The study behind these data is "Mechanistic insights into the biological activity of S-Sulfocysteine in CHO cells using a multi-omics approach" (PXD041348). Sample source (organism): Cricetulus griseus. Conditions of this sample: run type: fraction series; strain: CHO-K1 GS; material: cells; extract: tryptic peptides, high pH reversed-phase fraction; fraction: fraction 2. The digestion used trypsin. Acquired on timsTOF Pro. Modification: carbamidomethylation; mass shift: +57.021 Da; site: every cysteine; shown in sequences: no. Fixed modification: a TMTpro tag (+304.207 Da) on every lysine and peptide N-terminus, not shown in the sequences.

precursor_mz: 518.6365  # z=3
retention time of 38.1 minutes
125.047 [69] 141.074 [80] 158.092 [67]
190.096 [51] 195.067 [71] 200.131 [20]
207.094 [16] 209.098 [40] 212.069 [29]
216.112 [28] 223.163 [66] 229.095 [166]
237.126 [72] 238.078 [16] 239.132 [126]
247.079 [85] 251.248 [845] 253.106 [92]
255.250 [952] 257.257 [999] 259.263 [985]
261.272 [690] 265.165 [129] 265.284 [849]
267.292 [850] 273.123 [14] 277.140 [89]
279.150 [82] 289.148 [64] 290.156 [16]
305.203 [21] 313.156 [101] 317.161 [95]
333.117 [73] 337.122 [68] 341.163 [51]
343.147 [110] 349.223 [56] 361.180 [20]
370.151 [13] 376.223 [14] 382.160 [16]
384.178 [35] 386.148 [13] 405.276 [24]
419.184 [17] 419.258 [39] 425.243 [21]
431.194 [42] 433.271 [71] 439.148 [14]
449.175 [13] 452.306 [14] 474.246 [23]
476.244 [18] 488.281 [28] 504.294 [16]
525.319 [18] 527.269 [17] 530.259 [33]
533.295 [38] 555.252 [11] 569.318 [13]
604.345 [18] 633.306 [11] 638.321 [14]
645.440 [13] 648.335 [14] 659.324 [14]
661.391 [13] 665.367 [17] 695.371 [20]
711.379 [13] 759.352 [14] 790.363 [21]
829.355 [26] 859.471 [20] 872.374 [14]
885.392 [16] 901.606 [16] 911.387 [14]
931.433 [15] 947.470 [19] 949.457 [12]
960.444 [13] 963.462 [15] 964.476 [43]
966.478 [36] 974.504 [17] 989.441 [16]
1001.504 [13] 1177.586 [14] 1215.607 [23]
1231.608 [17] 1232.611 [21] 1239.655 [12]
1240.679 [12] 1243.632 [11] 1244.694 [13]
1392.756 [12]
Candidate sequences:
1) NNAVEDRK 0.70
Precursor neutral mass: 1552.888 Da
Peaks accounted for: b1 419.258 | b2 533.295 | b3 604.345 | b6 947.470